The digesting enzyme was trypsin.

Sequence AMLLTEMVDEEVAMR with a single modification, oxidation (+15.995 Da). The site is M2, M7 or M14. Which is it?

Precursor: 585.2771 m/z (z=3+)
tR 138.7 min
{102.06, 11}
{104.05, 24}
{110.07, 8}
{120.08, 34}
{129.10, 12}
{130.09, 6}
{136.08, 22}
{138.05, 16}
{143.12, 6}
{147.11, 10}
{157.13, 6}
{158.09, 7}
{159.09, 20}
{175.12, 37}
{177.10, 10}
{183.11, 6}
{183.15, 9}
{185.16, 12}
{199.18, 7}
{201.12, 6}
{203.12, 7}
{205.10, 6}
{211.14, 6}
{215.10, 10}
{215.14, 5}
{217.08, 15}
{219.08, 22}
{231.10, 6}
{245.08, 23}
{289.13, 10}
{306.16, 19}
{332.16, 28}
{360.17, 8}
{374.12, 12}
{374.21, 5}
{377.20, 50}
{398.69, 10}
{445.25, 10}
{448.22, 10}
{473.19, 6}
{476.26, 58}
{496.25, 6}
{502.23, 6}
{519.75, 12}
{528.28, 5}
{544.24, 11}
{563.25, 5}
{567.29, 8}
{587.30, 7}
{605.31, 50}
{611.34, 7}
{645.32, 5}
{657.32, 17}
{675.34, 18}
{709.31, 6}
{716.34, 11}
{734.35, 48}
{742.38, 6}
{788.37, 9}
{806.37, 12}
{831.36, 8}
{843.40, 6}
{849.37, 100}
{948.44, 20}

The site is M2, and the peptide is written AM[Oxidation]LLTEMVDEEVAMR. The ion evidence from b2 at 219.08, b3 at 332.16 and b6 at 675.34 matches a modified M2 and not a modification on M7. Supporting ion data: y4 at 476.26, y5 at 605.31 and y7 at 849.37. Fit: M2, not M14.

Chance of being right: 0.99
What each peak is: 102.06 = E immonium | 104.05 = M immonium | 158.09 = y1-NH3 | 175.12 = y1 | 215.10 = internal-VD | 215.14 = internal-LT | 217.08 = internal-DE-CO | 219.08 = b2 | 231.10 = internal-TE | 245.08 = internal-DE | 289.13 = y2-NH3 | 306.16 = y2 | 332.16 = b3 | 360.17 = y3-NH3 | 374.12 = internal-DEE | 374.21 = internal-M[Oxidation]LL | 377.20 = y3 | 445.25 = b4 | 473.19 = internal-VDEE | 476.26 = y4 | 528.28 = b5-H2O | 587.30 = y5-H2O | 605.31 = y5 | 611.34 = b6-CH4SO | 657.32 = b6-H2O | 675.34 = b6 | 716.34 = y6-H2O | 734.35 = y6 | 742.38 = b7-CH4SO | 788.37 = b7-H2O | 806.37 = b7 | 831.36 = y7-H2O | 849.37 = y7 | 948.44 = y8